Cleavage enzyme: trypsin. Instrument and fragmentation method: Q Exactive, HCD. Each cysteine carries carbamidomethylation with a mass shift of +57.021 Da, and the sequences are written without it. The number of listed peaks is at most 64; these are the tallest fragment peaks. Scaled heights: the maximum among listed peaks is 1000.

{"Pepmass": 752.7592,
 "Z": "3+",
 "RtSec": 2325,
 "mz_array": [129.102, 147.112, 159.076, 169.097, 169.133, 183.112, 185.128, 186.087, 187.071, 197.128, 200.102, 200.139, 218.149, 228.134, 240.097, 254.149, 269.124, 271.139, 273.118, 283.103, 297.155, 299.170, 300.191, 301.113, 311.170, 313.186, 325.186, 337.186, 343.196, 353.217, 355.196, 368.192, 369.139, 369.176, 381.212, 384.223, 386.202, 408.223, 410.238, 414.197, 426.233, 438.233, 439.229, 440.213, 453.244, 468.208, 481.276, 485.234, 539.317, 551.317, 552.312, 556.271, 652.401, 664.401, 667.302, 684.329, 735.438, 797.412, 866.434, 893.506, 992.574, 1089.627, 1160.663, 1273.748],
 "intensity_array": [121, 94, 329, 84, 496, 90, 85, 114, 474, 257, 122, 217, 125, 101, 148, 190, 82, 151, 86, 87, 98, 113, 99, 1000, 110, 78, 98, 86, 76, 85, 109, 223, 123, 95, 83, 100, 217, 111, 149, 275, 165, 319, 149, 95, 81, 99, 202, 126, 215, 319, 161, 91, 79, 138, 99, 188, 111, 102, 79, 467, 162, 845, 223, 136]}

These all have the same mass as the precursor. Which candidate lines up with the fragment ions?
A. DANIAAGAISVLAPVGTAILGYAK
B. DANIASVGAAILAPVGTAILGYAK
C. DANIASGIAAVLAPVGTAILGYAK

A, sequence DANIAAGAISVLAPVGTAILGYAK. Matched b and y ions: 19 for A, 16 for B and 16 for C.

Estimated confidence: secure
Labelled peaks: 301.113 -> b3; 1089.627 -> y11; 169.133 -> internal PV-CO; 187.071 -> b2; 893.506 -> y9; 159.076 -> a2; 438.233 -> y4; 551.317 -> y5; 414.197 -> b4; 197.128 -> internal PV; 1160.663 -> y12; 200.139 -> y2-H2O; 386.202 -> a4; 539.317 -> internal PVGTAI; 254.149 -> internal PVG; 684.329 -> b8; 426.233 -> internal PVGTA; 992.574 -> y10; 271.139 -> internal AAGA; 664.401 -> y6; 1273.748 -> y13; 485.234 -> b5; 218.149 -> y2; 200.102 -> internal AAG; 129.102 -> y1-H2O; 186.087 -> internal AN; 299.170 -> internal ANI; 735.438 -> y7; 355.196 -> internal PVGT; 797.412 -> b9; 228.134 -> internal NI; 667.302 -> b8-NH3; 468.208 -> b5-NH3; 300.191 -> internal ISV; 325.186 -> internal APVG; 147.112 -> y1; 556.271 -> b6; 283.103 -> b3-H2O; 273.118 -> a3; 185.128 -> internal IA; 169.097 -> internal AP; 381.212 -> y3; 866.434 -> b10-H2O; 313.186 -> internal IAAG; 343.196 -> internal GTAI